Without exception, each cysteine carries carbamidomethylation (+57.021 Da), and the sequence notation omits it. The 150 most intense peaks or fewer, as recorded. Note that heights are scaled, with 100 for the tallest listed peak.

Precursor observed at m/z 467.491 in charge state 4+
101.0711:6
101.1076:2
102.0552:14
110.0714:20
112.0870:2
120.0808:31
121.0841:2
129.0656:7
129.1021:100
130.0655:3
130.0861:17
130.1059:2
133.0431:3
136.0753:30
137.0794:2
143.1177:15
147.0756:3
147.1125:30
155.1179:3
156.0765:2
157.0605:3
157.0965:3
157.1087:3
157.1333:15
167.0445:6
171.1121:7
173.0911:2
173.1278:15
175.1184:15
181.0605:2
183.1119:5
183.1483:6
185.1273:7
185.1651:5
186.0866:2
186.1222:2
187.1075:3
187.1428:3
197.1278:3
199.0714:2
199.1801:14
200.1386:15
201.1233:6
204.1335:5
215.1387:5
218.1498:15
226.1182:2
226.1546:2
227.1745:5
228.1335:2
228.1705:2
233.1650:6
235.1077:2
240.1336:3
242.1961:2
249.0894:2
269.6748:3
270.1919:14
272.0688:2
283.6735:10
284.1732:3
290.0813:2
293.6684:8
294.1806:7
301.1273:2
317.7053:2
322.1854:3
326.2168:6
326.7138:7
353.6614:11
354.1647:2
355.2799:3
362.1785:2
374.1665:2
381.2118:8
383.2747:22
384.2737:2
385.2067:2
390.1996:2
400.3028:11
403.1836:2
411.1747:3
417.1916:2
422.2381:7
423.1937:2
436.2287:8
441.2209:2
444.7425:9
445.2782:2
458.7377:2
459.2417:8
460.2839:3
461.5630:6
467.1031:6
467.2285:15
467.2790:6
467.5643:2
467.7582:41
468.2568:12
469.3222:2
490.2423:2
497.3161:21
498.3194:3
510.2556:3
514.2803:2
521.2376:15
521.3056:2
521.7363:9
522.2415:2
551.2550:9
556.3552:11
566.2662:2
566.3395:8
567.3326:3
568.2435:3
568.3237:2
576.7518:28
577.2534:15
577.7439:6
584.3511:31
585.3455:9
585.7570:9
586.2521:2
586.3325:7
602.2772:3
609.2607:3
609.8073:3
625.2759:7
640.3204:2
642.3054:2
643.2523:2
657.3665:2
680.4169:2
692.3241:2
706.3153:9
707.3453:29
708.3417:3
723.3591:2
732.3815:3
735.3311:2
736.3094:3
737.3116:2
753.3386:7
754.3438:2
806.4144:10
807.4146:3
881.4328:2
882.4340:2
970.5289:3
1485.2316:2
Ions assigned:
147.1125: y1
218.1498: y2
381.2118: y3
510.2556: y4
625.2759: y5
753.3386: y6
881.4328: y7
441.2209: y7++
521.2376: y8++
585.7570: y9++
642.3054: y10++
270.1919: b2
383.2747: b3
497.3161: b4
584.3511: b5
129.1021: y1-H2O
130.0861: y1-NH3
200.1386: y2-H2O
201.1233: y2-NH3
735.3311: y6-H2O
736.3094: y6-NH3
576.7518: y9-H2O++
566.3395: b5-H2O
283.6735: b5-H2O++
242.1961: a2
355.2799: a3
469.3222: a4
556.3552: a5
417.1916: int(CKQ)
101.0711: imm(Q)
101.1076: imm(K)
102.0552: imm(E)
112.0870: imm(R-NH3)
133.0431: imm(C(cam))
136.0753: imm(Y)
130.1059: y1-H2O isotope
137.0794: imm(Y) isotope
284.1732: b5-H2O++ isotope
498.3194: b4 isotope
521.7363: y8++ isotope
522.2415: y8++ 2nd isotope
577.2534: y9-H2O++ isotope
737.3116: y6-NH3 isotope
754.3438: y6 isotope
882.4340: y7 isotope
Peptide call: RLLNSLECKQDEYAK - 0.99
Chemical formula: C79H131N23O27S | Explained intensity: 46% | Backbone bonds with an ion: 13 of 14 | Taxon: Homo sapiens | Residues the ladder does not order: R1-L2

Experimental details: Source organism: Homo sapiens. Conditions of this sample: material: ejaculated spermatozoa. Peptides were produced with trypsin as the protease. Fragmentation used: HCD.